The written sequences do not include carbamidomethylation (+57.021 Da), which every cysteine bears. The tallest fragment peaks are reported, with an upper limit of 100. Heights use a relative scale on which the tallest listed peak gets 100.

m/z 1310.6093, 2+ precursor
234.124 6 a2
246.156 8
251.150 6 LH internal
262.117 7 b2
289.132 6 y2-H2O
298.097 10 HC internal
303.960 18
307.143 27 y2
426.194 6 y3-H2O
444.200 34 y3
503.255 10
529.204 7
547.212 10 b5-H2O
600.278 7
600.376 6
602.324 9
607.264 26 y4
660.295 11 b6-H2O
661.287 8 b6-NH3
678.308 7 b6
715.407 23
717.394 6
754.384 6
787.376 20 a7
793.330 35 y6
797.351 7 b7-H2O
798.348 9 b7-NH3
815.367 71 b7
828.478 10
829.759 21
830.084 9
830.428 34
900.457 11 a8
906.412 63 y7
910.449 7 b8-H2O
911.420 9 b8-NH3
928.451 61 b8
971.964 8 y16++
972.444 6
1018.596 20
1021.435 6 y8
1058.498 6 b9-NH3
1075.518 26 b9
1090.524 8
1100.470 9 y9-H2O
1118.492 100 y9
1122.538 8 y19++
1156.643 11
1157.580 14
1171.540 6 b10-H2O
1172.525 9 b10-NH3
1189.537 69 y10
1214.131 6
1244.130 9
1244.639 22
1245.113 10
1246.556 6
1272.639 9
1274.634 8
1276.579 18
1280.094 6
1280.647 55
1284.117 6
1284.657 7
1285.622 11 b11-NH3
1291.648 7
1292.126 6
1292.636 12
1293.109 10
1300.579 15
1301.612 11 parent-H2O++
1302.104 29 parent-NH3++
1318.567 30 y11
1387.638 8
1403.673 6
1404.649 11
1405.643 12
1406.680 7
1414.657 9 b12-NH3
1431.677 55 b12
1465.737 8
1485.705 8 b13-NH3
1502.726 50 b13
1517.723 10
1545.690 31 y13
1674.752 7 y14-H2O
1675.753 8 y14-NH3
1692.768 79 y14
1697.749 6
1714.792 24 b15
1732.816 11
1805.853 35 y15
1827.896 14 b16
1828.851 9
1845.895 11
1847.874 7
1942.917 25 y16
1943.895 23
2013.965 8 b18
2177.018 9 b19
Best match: NFDTSLHIFNLEAPDIGEYHCK
How sure: confident
Mods: only the fixed ones | Calculated mass: 2619.2064 Da | Error: -0.9 ppm | Bond coverage: 15 of 21 | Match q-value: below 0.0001 | Protein's organism: Mus musculus | Measured neutral mass: 2619.204 Da | Order not shown by the fragments: N1-F2, T4-L6, N10-L11, G17-E18, C21-K22

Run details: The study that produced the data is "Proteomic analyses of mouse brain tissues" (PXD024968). The material is from Mus musculus. The protein sample was treated with trypsin for digestion. The fragmentation method was HCD, and the measurements were made on Q Exactive HF.